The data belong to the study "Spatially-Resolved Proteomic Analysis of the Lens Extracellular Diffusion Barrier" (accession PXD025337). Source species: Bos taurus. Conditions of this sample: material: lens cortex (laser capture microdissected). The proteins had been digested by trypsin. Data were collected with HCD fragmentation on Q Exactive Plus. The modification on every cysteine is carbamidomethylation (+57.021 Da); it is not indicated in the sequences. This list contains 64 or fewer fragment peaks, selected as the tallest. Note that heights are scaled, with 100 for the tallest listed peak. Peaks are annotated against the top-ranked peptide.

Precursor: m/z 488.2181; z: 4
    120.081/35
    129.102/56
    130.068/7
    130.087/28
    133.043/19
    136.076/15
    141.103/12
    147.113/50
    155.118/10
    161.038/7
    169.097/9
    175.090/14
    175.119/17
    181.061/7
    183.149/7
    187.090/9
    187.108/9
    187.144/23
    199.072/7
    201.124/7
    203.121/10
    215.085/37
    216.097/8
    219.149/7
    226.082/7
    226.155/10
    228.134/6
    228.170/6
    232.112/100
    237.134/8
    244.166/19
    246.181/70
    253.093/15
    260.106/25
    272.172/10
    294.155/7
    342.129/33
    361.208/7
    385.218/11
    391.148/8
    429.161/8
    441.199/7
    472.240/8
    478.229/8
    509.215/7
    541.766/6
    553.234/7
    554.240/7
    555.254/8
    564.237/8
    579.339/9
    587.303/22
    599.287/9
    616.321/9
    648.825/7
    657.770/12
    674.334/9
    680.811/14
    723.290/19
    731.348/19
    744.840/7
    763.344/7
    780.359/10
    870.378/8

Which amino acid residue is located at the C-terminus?
Lysine, K.

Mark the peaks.
mz,ion
147.113,y1
246.181,y2
361.208,y3
587.303,y5
294.155,y5^2
674.334,y6
541.766,y9^2
680.811,y11^2
744.840,y12^2
780.359,y13^2
260.106,b2
391.148,b3
129.102,y1-18
130.087,y1-17
228.170,y2-18
472.240,y4-18
133.043,a1
232.112,a2
253.093,internal HD
342.129,internal PED
429.161,internal DSPE
441.199,internal PEDV
136.076,immonium Y

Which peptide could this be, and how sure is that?
CVMAQYN[Deamidated]RHDSPEDVK [good]

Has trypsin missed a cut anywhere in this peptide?
1, located after R8.